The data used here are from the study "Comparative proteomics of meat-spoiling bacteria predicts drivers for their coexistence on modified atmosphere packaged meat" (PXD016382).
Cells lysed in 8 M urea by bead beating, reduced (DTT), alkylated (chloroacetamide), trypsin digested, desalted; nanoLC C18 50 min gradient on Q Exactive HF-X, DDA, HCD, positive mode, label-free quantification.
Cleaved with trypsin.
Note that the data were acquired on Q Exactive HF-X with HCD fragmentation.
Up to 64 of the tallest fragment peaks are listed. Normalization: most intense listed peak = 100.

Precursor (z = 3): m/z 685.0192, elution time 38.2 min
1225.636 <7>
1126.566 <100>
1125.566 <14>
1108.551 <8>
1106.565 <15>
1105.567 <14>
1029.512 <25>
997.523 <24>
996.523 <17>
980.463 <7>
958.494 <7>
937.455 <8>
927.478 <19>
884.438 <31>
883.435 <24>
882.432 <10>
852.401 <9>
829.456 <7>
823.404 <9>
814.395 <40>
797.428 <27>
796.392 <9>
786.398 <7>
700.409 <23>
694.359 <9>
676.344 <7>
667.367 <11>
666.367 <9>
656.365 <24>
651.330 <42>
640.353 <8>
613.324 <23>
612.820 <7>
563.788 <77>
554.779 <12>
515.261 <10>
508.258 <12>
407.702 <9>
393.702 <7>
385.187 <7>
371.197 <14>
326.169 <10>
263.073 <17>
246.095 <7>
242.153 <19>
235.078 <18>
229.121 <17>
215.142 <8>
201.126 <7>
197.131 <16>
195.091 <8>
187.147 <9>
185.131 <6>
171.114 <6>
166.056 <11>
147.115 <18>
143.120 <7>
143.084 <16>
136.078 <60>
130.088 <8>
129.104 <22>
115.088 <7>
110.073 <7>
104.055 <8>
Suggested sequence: GHLTNQYLPPVEEHYQK (confidence 0.90)
PTMs: none | Elemental formula: C93H137N25O28 | Calculated monoisotopic mass: 2052.0065 Da | Share of listed intensity explained: 51% | Bonds covered: 6 of 16 | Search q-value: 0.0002 | Species: Carnobacterium maltaromaticum | Precursor neutral mass: 2052.036 Da | Order not shown by the fragments: G1-H2, L3-Q6, P10-Q16
Ions assigned: y1 147.115, y8 1029.512, y8^2 515.261, y9 1126.566, y9^2 563.788, b2 195.091, b6 651.330, b6^2 326.169, b7 814.395, b7^2 407.702, b8 927.478, y1-H2O 129.104, y1-NH3 130.088, y9-H2O 1108.551, y9-H2O^2 554.779, b7-H2O 796.392, a7 786.398, internal LT-CO 187.147, internal PV 197.131, internal VE-CO 201.126, internal LT 215.142, internal VE 229.121, immonium H 110.073, immonium Y 136.078